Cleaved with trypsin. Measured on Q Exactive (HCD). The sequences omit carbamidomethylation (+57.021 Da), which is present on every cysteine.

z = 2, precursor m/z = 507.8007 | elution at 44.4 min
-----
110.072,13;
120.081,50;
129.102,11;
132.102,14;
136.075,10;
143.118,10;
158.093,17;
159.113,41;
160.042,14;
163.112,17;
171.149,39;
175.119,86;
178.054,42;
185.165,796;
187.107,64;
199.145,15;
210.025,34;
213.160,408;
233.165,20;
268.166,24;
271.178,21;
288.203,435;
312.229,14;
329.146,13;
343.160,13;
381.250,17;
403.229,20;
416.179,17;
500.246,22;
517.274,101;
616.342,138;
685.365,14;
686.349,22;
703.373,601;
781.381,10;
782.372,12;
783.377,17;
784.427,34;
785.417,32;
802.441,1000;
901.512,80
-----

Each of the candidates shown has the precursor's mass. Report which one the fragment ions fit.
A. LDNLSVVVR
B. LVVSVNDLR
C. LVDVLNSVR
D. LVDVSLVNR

Answer: B

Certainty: 0.99
Fragment assignments:
- 158.093: y1-NH3
- 159.113: int. VS-CO
- 171.149: int. VV-CO
- 175.119: y1
- 185.165: a2
- 187.107: int. VS
- 199.145: int. VV
- 213.160: b2
- 271.178: y2-NH3
- 288.203: y2
- 312.229: b3
- 329.146: int. VND
- 343.160: int. NDL
- 381.250: b4-H2O
- 403.229: y3
- 416.179: int. SVND
- 500.246: y4-NH3
- 517.274: y4
- 616.342: y5
- 685.365: y6-H2O
- 686.349: y6-NH3
- 703.373: y6
- 784.427: y7-H2O
- 785.417: y7-NH3
- 802.441: y7
- 901.512: y8